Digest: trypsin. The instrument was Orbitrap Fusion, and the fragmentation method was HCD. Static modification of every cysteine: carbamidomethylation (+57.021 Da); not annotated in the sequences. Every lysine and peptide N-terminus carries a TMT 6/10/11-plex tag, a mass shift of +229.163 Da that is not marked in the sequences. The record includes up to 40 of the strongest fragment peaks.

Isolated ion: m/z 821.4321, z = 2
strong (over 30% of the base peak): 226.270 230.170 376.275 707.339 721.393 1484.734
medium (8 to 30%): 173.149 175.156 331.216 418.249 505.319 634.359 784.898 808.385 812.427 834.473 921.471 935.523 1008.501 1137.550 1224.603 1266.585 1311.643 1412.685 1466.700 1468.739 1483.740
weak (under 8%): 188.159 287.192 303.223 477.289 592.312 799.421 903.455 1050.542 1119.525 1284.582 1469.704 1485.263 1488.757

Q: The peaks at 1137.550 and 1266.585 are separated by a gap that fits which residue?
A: A gap of 129.035 fits glutamate (E), residue mass 129.043.

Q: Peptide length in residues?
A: Residues: 11.

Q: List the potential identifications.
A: TSSSDTLSEEK, probability 99%

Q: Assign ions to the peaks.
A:
m/z 230.170: intact tag
m/z 303.223: a1
m/z 331.216: b1
m/z 376.275: y1
m/z 418.249: b2
m/z 477.289: a3
m/z 505.319: y2
m/z 592.312: b4
m/z 634.359: y3
m/z 707.339: b5
m/z 721.393: y4
m/z 808.385: b6
m/z 812.427: prec-H2O^2
m/z 834.473: y5
m/z 903.455: b7-H2O
m/z 921.471: b7
m/z 935.523: y6
m/z 1008.501: b8
m/z 1050.542: y7
m/z 1119.525: b9-H2O
m/z 1137.550: b9
m/z 1224.603: y9
m/z 1266.585: b10
m/z 1311.643: y10